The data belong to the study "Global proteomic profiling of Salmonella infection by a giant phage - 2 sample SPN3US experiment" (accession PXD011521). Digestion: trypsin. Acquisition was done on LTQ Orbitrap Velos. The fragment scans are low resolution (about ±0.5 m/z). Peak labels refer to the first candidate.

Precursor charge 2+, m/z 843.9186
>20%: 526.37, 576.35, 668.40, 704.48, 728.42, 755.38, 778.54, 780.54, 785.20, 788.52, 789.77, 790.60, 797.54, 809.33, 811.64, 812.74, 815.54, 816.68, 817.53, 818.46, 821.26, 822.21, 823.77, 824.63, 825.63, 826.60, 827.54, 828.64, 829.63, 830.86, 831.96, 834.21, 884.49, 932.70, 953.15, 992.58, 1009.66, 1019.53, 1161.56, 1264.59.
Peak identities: 728.42 y6, 1019.53 y9 +SFG, 1161.56 y11 +AA, 526.37 b5, 668.40 b7 +AA, 755.38 b8 +S, 1264.59 b13, 884.49 b9-18
Best hit: [Acetyl]-LADAIAASFGSFAEFK (0.35); alternatively another sequence or form (0.65)